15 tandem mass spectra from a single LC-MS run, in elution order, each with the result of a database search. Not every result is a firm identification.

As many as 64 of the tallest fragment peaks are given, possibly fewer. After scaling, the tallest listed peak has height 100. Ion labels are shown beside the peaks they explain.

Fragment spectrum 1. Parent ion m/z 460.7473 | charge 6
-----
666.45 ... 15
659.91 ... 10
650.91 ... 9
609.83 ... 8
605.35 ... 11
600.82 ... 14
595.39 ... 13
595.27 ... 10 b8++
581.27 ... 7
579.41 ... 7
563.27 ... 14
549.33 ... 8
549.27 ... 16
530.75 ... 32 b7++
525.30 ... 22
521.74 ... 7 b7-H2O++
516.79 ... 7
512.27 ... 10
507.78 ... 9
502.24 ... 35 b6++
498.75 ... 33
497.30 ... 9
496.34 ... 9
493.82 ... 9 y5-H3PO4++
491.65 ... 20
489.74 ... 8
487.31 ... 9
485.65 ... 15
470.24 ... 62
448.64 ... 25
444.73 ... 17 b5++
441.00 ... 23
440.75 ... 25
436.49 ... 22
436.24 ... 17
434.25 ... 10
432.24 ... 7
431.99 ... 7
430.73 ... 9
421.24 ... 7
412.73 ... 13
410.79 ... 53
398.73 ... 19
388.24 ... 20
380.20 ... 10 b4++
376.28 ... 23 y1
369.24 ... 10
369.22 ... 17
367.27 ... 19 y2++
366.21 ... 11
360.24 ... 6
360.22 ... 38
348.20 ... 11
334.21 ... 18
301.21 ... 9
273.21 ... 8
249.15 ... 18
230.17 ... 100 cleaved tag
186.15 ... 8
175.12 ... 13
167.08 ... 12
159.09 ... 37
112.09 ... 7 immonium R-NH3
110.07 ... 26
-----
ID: (+229.16)-RPM(+15.99)EEDGEEK(+229.16)SPS(+79.97)K(+229.16)K(+229.16), 0.55; (+229.16)-RPM(+15.99)EEDGEEK(+229.16)S(+79.97)PSK(+229.16)K(+229.16), 0.35
The fragments leave the site open.
Taxon: Homo sapiens

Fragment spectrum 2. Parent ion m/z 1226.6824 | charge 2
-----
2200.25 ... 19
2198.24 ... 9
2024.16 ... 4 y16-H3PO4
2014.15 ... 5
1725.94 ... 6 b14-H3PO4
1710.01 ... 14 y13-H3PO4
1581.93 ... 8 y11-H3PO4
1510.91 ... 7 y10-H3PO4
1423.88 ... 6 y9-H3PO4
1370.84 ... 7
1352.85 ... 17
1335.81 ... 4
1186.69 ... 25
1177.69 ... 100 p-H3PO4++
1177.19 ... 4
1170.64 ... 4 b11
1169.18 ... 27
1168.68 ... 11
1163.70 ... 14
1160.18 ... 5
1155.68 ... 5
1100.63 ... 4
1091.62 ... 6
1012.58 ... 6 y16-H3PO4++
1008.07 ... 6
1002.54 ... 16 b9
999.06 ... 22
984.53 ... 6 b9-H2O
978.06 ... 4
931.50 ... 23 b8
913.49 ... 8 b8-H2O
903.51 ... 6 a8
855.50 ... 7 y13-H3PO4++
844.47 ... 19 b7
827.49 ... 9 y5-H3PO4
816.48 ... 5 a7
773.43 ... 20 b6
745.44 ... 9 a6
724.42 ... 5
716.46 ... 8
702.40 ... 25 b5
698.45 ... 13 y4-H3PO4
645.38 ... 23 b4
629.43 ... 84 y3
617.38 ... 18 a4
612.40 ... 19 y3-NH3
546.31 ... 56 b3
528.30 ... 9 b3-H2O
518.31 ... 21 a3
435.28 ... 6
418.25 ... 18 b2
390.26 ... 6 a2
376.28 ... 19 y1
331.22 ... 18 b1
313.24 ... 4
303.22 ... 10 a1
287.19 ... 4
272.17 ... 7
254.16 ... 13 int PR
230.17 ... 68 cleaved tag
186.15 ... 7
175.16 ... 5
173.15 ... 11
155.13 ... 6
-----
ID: (+229.16)-TSQVGAASAPAK(+229.16)ES(+79.97)PRK(+229.16), 0.99
Taxon: Homo sapiens

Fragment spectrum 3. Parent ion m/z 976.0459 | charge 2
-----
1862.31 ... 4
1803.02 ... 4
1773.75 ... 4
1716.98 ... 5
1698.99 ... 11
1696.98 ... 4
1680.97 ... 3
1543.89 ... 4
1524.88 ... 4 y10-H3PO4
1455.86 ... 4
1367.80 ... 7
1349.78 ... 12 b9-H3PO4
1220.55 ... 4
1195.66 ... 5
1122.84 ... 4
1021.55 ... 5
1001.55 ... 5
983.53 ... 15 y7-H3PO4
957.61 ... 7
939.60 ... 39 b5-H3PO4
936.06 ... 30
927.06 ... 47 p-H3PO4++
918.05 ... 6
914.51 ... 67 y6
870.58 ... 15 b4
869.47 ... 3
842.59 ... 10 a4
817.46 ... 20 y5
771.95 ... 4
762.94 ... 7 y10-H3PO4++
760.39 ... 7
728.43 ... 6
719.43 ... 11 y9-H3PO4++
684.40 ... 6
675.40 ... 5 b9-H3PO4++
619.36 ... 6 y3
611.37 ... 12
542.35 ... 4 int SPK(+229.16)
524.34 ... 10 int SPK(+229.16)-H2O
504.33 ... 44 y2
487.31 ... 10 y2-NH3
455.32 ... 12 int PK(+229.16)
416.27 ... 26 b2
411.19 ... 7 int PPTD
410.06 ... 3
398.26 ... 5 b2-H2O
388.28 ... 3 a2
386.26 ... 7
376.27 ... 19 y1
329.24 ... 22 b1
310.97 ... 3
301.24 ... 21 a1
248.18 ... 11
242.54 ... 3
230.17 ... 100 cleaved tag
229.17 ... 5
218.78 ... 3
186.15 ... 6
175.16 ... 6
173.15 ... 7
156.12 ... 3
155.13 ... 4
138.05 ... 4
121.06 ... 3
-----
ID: (+229.16)-VSPK(+229.16)S(+79.97)PPTDQK(+229.16), 0.98
Taxon: Homo sapiens

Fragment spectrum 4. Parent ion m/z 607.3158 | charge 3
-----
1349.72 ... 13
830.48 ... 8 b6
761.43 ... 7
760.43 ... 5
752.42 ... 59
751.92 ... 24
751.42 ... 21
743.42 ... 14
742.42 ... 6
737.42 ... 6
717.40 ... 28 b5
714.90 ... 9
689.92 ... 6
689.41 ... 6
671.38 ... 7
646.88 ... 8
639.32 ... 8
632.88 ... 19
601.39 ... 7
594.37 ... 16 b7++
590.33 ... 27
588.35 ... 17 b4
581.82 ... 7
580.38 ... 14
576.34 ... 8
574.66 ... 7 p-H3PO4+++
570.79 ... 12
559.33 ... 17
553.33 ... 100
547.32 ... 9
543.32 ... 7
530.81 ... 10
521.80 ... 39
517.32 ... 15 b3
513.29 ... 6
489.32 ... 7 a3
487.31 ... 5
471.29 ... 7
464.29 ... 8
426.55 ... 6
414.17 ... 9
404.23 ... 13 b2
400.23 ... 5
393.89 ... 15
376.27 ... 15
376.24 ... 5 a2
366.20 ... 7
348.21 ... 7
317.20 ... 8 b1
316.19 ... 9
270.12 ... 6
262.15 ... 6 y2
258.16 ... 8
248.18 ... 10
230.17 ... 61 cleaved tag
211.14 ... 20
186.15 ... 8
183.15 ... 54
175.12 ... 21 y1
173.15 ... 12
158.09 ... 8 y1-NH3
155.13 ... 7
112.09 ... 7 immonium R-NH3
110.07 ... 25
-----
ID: (+229.16)-SSLAELK(+229.16)GS(+79.97)M(+15.99)SR, 0.90; (+229.16)-SSLAELK(+229.16)GSM(+15.99)S(+79.97)R, 0.10
The fragments leave the site open.
Taxon: Homo sapiens

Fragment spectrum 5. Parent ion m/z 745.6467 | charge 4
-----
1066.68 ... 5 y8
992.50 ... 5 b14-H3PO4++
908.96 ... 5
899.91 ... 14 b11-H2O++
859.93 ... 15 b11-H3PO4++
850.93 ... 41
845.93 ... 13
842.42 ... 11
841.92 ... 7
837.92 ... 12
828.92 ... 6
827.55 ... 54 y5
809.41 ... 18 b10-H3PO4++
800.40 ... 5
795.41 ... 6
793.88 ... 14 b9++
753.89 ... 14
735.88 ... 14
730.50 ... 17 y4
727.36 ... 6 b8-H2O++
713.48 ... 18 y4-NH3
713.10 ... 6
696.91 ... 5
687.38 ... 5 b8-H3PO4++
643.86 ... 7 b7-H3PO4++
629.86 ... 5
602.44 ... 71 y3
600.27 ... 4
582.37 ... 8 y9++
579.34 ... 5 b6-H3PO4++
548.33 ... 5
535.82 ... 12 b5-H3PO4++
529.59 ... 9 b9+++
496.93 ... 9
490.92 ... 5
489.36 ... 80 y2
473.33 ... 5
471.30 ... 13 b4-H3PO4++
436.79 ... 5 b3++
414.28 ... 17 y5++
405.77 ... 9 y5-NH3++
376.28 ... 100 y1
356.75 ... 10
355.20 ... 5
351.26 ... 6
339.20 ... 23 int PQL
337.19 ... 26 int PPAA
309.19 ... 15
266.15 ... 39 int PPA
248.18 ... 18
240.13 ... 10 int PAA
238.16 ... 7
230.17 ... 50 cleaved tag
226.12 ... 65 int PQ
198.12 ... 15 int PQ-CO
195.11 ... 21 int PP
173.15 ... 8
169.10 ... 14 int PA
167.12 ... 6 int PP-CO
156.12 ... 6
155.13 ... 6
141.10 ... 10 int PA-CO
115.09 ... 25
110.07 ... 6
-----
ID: (+229.16)-K(+229.16)RES(+79.97)ESESDETPPAAPQLIK(+229.16), 0.98
Taxon: Homo sapiens

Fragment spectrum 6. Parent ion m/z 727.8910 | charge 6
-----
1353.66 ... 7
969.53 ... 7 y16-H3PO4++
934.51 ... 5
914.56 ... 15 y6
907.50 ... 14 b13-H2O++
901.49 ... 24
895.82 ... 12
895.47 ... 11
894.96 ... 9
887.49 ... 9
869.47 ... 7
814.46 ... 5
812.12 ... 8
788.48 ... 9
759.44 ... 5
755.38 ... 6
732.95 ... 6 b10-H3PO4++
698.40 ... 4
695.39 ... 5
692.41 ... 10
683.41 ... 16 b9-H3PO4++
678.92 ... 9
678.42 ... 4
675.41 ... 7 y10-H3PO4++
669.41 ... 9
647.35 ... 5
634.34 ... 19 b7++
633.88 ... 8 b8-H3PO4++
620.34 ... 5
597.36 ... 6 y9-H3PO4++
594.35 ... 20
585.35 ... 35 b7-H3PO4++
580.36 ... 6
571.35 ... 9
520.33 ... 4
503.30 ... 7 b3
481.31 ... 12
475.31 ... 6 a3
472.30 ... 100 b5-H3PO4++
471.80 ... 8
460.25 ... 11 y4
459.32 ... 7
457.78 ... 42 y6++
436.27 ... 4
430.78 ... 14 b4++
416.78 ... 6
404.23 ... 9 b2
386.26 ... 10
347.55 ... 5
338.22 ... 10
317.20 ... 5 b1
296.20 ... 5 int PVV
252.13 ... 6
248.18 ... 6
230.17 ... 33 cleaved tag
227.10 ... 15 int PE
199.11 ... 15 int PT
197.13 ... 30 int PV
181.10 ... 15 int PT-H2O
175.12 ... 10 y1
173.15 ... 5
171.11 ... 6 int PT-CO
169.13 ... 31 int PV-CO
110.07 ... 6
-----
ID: (+229.16)-SSVK(+229.16)T(+79.97)PEPVVPTAPELRPSTSTDRPVT(+79.97)PK(+229.16)PTSR, 0.85
Taxon: Homo sapiens

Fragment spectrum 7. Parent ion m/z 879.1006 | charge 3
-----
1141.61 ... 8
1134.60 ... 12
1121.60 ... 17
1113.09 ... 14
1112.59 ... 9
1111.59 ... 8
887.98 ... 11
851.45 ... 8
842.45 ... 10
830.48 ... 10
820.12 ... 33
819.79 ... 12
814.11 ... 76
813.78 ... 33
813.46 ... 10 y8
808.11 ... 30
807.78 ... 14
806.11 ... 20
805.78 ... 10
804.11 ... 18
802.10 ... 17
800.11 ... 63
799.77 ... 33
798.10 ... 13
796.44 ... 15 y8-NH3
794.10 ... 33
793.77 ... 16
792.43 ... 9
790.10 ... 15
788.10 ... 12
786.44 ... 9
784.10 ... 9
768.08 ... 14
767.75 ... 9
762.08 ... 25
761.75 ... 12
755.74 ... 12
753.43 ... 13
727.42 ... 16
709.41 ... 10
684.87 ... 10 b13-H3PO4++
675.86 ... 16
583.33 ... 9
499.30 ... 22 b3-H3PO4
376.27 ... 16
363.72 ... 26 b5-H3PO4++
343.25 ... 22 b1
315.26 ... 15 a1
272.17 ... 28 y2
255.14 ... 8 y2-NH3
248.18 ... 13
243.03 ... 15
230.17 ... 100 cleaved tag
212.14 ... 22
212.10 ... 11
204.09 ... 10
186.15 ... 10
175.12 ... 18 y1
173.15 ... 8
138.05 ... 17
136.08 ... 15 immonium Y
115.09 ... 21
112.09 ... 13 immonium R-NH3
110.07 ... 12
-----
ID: (+229.16)-LSS(+79.97)ARPGGLGSSSLY(+79.97)GLGASRPR, 0.10; (+229.16)-LSSARPGGLGSSS(+79.97)LY(+79.97)GLGASRPR, 0.05; (+229.16)-LSS(+79.97)ARPGGLGSSS(+79.97)LYGLGASRPR, 0.05; (+229.16)-LSS(+79.97)ARPGGLGS(+79.97)SSLYGLGASRPR, 0.05
The fragments leave the site open.

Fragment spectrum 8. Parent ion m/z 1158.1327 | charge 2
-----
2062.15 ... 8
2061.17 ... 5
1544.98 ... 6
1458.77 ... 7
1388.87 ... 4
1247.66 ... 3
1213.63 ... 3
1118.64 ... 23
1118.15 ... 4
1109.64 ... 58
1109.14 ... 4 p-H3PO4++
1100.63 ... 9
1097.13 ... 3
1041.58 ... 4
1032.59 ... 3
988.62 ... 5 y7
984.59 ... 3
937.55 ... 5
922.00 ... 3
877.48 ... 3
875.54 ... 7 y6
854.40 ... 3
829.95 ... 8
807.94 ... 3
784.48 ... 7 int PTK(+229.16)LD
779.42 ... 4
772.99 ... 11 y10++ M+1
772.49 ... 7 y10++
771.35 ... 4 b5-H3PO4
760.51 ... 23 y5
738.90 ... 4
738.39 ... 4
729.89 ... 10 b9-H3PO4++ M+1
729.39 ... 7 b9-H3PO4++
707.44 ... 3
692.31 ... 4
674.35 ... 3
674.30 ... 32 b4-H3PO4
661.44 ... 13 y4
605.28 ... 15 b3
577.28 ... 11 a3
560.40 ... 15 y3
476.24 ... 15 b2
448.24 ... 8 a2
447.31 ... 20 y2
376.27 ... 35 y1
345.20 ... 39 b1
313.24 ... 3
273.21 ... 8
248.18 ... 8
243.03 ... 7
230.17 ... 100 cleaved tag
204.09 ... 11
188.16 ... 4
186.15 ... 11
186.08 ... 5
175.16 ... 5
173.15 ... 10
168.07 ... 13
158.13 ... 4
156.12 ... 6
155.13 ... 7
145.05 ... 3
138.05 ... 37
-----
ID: (+229.16)-DMES(+79.97)PTK(+229.16)LDVTLAK(+229.16), 0.90; (+229.16)-DMESPT(+79.97)K(+229.16)LDVTLAK(+229.16), 0.05
The fragments leave the site open.
Taxon: Homo sapiens

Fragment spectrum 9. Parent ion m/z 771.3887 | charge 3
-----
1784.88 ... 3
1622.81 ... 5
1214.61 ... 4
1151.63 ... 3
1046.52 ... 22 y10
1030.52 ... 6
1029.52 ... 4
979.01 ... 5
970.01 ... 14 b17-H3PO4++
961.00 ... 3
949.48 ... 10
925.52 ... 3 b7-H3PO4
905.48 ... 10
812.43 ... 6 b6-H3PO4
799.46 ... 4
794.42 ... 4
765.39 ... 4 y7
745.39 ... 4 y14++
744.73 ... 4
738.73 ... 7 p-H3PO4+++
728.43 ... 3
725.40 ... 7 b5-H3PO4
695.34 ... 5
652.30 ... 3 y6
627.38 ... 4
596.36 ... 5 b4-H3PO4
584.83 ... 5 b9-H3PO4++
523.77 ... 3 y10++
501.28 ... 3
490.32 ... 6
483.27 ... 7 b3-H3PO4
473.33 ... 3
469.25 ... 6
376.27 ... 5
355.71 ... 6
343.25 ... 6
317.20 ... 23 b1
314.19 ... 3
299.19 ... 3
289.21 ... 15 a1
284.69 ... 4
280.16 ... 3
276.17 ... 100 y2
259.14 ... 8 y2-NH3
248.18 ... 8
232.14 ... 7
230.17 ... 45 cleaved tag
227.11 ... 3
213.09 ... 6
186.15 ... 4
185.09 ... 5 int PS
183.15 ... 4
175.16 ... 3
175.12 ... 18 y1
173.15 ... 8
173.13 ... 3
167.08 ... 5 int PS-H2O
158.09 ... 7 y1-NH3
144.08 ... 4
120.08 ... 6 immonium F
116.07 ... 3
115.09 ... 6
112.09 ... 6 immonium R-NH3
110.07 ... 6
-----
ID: (+229.16)-SPS(+79.97)LESLSRPPSLGFGDTR, 0.85; (+229.16)-SPSLES(+79.97)LSRPPSLGFGDTR, 0.05; (+229.16)-S(+79.97)PSLESLSRPPSLGFGDTR, 0.05
The fragments leave the site open.
Taxon: Homo sapiens

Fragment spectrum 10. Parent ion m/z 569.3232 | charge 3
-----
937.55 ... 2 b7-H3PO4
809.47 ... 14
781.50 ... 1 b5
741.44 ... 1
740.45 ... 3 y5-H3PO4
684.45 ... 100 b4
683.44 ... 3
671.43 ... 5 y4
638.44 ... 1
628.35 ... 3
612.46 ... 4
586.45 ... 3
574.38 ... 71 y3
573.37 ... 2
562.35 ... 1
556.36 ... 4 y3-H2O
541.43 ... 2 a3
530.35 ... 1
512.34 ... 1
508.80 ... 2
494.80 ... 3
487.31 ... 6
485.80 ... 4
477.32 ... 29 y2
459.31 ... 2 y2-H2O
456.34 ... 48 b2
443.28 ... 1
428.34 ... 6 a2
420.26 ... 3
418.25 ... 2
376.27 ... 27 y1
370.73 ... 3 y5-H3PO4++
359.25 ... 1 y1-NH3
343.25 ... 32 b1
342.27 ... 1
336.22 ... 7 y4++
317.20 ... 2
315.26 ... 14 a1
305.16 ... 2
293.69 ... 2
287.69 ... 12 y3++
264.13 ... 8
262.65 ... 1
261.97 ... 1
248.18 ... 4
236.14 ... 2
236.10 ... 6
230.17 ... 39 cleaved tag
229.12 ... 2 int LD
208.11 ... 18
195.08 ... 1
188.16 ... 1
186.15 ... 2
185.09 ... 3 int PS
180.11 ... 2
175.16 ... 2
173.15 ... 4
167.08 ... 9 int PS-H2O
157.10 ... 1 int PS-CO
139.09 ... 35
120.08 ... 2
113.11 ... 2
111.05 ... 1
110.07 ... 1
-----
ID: (+229.16)-LLLDPSS(+79.97)PPTK(+229.16), 0.95
Taxon: Homo sapiens

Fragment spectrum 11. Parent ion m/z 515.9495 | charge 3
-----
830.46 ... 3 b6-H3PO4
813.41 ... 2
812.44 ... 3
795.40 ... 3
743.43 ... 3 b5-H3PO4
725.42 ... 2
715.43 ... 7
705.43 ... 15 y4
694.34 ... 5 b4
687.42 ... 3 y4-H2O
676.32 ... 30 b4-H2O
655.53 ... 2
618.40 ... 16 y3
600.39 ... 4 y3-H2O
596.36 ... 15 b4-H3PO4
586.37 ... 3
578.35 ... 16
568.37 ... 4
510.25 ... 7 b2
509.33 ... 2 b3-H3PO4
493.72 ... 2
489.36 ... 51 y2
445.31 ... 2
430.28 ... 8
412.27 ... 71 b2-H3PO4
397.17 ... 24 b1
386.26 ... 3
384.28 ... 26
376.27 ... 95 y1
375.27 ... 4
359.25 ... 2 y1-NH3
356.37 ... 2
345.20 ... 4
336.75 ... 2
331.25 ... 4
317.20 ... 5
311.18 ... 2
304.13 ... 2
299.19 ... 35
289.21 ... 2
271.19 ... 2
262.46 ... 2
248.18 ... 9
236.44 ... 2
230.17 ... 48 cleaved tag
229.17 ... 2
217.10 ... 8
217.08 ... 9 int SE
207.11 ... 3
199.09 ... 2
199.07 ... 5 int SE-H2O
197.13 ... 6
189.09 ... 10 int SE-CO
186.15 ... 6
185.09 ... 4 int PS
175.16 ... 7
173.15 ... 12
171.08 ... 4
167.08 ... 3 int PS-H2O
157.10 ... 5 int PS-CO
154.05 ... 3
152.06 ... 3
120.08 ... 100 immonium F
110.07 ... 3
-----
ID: (+229.16)-S(+79.97)LPSFSEIK(+229.16), 0.99
Taxon: Homo sapiens

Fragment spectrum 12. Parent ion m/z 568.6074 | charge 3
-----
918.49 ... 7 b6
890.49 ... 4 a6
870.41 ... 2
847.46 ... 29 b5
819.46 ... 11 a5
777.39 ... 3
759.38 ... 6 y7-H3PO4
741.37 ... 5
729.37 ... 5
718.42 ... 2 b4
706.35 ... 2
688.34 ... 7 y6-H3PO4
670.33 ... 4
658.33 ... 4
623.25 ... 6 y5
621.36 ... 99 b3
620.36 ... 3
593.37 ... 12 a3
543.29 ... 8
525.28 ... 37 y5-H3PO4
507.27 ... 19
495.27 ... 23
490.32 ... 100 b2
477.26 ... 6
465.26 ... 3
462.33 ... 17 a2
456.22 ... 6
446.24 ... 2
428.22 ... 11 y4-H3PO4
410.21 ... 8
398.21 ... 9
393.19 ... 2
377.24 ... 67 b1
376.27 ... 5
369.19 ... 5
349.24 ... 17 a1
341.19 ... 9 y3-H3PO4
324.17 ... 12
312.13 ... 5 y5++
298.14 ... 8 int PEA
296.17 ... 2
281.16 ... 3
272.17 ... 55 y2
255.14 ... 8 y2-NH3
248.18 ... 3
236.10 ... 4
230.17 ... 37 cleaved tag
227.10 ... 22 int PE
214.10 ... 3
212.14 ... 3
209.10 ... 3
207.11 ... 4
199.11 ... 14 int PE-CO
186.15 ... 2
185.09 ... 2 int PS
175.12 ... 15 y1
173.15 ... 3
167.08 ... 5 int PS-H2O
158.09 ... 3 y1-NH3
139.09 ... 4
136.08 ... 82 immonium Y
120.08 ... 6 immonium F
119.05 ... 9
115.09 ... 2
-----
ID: (+229.16)-FLMPEAYPSS(+79.97)PR, 0.95
Taxon: Homo sapiens

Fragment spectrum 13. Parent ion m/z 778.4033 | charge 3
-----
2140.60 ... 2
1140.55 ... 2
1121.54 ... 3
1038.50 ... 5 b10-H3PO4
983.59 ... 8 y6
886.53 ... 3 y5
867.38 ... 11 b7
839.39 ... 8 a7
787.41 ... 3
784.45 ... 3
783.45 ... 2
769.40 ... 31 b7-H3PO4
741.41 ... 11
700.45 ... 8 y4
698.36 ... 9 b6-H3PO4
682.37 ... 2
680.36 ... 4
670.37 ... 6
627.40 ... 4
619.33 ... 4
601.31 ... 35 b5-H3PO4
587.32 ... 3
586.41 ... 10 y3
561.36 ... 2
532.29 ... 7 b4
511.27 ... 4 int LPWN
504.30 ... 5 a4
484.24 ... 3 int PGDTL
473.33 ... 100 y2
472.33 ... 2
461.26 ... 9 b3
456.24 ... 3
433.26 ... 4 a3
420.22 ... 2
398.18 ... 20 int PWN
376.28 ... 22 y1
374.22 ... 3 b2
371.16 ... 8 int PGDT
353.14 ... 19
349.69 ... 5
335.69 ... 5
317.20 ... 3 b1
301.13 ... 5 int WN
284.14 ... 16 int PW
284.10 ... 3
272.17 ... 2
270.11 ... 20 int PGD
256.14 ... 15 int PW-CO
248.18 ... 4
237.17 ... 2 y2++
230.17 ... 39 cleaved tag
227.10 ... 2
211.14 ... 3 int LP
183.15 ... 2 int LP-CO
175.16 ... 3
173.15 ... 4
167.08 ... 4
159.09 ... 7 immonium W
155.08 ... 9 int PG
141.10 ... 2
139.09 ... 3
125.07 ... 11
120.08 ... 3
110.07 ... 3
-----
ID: (+229.16)-SGSAS(+79.97)PAPGDTLPWNLPK(+229.16), 0.98
Taxon: Homo sapiens

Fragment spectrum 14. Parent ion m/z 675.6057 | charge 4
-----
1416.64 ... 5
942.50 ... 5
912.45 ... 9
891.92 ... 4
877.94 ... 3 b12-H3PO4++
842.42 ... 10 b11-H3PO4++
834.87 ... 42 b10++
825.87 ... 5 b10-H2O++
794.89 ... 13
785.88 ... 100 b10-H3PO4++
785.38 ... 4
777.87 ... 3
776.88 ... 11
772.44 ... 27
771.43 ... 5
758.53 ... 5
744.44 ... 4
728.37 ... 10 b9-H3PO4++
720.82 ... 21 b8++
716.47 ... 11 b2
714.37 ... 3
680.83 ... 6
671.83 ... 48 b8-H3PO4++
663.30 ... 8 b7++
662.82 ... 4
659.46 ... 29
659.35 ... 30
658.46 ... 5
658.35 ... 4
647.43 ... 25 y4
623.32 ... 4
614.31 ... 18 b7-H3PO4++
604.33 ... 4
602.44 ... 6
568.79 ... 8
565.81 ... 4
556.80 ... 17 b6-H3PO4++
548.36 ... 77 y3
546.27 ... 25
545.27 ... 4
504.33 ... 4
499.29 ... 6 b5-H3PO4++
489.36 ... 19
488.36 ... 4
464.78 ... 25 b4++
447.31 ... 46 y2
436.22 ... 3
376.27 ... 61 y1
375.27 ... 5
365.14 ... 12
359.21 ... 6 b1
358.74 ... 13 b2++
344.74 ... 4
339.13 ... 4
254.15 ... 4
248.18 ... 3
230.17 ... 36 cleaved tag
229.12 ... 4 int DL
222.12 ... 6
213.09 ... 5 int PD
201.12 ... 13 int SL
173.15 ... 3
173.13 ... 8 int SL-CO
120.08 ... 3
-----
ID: (+229.16)-EK(+229.16)PDS(+79.97)DDDLDIASLVTAK(+229.16), 0.99
Taxon: Homo sapiens

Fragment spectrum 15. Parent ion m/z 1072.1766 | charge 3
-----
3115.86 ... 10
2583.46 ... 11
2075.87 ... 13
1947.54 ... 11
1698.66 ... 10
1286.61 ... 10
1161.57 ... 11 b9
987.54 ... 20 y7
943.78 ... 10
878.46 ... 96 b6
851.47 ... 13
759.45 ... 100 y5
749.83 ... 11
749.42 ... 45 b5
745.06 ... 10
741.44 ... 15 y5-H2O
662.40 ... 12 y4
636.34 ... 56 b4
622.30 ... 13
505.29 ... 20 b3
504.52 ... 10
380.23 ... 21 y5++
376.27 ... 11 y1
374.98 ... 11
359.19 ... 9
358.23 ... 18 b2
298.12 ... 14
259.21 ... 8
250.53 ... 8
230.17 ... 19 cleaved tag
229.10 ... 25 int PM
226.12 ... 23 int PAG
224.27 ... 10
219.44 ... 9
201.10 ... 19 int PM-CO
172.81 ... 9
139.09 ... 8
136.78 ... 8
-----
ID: (+229.16)-GAFMLEPEGMSPMEPAGVS(+79.97)PMPGTQK(+229.16), 0.50; (+229.16)-GAFMLEPEGMS(+79.97)PMEPAGVSPMPGTQK(+229.16), 0.40
The fragments leave the site open.
Taxon: Homo sapiens

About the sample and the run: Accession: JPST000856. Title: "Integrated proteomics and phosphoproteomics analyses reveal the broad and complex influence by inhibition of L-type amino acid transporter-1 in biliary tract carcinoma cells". The biological material was derived from Homo sapiens. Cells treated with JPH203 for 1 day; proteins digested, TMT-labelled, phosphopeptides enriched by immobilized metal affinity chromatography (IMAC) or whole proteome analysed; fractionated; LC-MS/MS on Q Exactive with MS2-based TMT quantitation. The proteins were cleaved with trypsin. Recorded on Q Exactive.